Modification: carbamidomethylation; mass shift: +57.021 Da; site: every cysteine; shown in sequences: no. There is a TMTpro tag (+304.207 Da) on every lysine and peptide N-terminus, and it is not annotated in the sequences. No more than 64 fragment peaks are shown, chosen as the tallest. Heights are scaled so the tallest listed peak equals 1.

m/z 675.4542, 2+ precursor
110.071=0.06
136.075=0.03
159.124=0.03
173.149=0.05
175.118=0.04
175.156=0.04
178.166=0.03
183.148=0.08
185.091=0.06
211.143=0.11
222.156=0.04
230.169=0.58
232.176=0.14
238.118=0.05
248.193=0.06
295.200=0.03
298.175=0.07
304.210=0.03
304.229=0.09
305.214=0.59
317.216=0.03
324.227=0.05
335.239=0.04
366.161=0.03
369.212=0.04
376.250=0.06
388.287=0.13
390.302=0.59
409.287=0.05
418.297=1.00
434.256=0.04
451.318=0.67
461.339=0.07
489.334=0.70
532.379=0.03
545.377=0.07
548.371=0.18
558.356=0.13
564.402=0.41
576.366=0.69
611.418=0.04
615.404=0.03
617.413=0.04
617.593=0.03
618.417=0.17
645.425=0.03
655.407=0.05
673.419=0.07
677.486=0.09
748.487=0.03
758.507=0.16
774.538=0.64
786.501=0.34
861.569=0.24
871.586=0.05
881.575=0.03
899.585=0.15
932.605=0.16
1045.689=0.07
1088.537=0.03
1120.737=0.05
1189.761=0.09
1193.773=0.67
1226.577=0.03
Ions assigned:
- y_1, 451.318
- y_2, 564.402
- y_3, 677.486
- y_4, 774.538
- y_5, 861.569
- y_6, 932.605
- b_1, 418.297
- b_2, 489.334
- b_3, 576.366
- b_4, 673.419
- b_5, 786.501
- b_6, 899.585
- b_3-H2O, 558.356
- b_4-H2O, 655.407
- b_6-H2O, 881.575
- a_1, 390.302
- a_2, 461.339
- a_3, 548.371
- a_4, 645.425
- a_5, 758.507
- a_6, 871.586
- PL-CO internal, 183.148
- SP internal, 185.091
- PL internal, 211.143
- SPL internal, 298.175
- PLL internal, 324.227
- ASPL internal, 369.212
- intact tag, 305.214
Shortlist:
1) LASPLLK | 0.99
Molecular formula: C51[13C]14H114N10[15N]4O15 | Precursor mass error: -0.1 ppm | Explained intensity: 71% | Backbone bonds with an ion: 6 of 6 | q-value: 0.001 | From protein: Delta-1-pyrroline-5-carboxylate synthase (Aldh18a1, Q9Z110) | Neutral mass: 1348.894 Da

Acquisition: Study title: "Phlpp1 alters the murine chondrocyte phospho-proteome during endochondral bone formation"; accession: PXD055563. Origin (species): Mus musculus. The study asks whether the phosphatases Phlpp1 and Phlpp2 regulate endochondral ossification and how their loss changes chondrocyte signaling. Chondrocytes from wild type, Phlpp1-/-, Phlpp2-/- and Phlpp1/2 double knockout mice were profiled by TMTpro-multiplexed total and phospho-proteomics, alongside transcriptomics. Conditions of this sample: material: chondrocytes; extract: total protein (unenriched); fraction: 11. Proteins were digested with trypsin. Which instrument? Orbitrap Fusion Lumos.